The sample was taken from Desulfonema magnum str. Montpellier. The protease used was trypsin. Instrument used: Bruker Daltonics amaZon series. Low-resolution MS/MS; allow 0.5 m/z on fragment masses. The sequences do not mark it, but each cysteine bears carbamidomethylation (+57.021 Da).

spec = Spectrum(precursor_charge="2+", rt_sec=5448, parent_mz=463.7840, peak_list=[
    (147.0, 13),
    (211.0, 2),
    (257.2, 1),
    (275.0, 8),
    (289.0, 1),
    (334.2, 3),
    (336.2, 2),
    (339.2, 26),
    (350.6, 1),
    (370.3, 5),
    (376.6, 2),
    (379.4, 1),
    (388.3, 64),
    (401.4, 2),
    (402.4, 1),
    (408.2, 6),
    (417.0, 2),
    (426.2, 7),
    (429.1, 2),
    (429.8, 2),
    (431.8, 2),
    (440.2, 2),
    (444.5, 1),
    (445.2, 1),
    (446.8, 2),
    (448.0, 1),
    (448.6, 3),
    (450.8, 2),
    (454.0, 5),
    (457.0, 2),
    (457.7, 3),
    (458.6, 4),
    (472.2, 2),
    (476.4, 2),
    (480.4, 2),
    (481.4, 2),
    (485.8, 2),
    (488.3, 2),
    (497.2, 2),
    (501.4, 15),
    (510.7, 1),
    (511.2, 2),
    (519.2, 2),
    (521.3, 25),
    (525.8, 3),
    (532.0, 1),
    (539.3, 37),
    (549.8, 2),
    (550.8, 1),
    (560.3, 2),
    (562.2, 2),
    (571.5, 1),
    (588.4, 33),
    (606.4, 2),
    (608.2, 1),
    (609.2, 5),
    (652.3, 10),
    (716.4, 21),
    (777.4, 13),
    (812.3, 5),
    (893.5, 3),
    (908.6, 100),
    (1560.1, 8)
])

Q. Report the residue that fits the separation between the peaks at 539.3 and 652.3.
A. Measured gap 113.0 versus residue mass 113.1: a match to leucine or isoleucine (L/I).

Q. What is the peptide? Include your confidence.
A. {"NSHSIIKK": 0.99}

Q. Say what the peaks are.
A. {"147.0": "y1", "388.3": "y3", "501.4": "y4", "588.4": "y5", "812.3": "y7", "339.2": "b3", "426.2": "b4", "539.3": "b5", "652.3": "b6", "370.3": "y3-H2O", "408.2": "b4-H2O", "521.3": "b5-H2O"}

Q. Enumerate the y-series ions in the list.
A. y1, y3, y4, y5 and y7.

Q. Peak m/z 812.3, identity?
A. Ion y7 is the peak at m/z 812.3: the last 7 residues (SHSIIKK), charge 1+.

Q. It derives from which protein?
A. DUF4258 (dnm_057960, A0A975BR80), residues 101 to 108.